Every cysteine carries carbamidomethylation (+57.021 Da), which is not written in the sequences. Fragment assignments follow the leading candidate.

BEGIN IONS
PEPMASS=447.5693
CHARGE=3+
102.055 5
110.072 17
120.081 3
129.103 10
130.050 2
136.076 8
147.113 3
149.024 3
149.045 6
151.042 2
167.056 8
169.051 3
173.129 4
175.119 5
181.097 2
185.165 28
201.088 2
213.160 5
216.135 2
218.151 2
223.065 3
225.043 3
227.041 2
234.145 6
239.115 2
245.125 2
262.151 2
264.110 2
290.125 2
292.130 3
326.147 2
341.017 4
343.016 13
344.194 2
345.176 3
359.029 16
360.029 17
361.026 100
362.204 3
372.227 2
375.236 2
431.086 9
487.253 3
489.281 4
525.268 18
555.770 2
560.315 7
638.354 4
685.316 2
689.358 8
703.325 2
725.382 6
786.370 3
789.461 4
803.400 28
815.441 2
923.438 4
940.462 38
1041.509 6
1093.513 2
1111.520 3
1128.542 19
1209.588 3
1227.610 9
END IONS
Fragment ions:
m/z 175.119: y1 +R
m/z 262.151: y2 +S
m/z 375.236: y3 +L
m/z 489.281: y4 +N
m/z 560.315: y5 +A
m/z 689.358: y6 +E
m/z 803.400: y7 +N
m/z 940.462: y8 +H
m/z 1041.509: y9 +T
m/z 1128.542: y10 +S
m/z 1227.610: y11 +V
m/z 213.160: b2 +LV
m/z 245.125: y2-NH3
m/z 786.370: y7-NH3
m/z 923.438: y8-NH3
m/z 1111.520: y10-NH3
m/z 555.770: y10-H2O^2
m/z 1209.588: y11-H2O
m/z 185.165: a2
m/z 326.147: int STH
m/z 102.055: imm E
m/z 110.072: imm H
Top candidate: LVSTHNEANLSR (prob. 99%)
Chemical formula: C55H93N19O20 | Bonds covered: 11 of 11 | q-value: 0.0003 | Neutral mass: 1339.686 Da | Stretches of unproven order: none

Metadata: The analysed material came from Enterobacter cloacae. Sample conditions: strain: ATCC 23355; material: cell lysate; extract: streptavidin enrichment of click-labelled proteins. Protein digestion was performed with trypsin. Instrument used: Q Exactive Plus. The peak lists were processed by MaxQuant, which moves fragments of known charge to their 1+ m/z.